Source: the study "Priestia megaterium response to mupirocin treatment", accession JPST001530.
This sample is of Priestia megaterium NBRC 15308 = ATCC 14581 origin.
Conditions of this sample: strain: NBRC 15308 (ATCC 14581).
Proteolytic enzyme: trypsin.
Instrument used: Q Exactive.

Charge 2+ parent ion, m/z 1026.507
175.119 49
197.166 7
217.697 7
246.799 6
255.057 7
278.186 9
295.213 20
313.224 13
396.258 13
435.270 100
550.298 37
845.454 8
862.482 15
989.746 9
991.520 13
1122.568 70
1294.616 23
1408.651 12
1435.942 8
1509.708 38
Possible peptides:
* KALTETNGDMEQAIDFLR - secure, 99%
Theoretical neutral mass: 2050.9994 Da
Explained intensity: 89%
Bonds covered: 10 of 17
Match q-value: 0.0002
Source protein: Elongation factor Ts (tsf, A0A0B6AK42)
Position in protein: 24-41
Precursor neutral mass: 2050.999 Da
Order not shown by the fragments: K1-L3, T4-E5, G8-D9, Q12-I14, F16-L17
Ions assigned:
y1	175.12
b3-H2O	295.21
b3	313.22
b4-H2O	396.26
y3	435.27
y4	550.30
y7-NH3	845.45
y7	862.48
y8	991.52
y9	1122.57
y11	1294.62
y12	1408.65
y13	1509.71